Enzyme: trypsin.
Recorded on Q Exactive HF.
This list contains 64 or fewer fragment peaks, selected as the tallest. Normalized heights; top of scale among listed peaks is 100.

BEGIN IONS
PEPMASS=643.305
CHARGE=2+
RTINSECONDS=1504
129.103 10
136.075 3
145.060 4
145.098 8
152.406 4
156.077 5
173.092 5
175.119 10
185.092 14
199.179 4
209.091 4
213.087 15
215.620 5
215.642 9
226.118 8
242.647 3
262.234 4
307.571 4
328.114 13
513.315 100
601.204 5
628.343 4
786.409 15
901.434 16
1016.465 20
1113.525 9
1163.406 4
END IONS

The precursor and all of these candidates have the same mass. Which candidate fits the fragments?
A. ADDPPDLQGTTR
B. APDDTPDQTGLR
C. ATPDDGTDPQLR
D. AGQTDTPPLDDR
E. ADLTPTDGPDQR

ATPDDGTDPQLR, candidate C. Counting the matched b and y ions gives 1 for A, 2 for B, 8 for C, 1 for D and 1 for E.

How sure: almost certain
Peak assignments: [(145.098, "a2"), (173.092, "b2"), (175.119, "y1"), (185.092, "internal PD-CO"), (213.087, "internal PD"), (226.118, "internal PQ"), (328.114, "internal PDD"), (513.315, "y4"), (628.343, "y5"), (786.409, "y7"), (901.434, "y8"), (1016.465, "y9"), (1113.525, "y10")]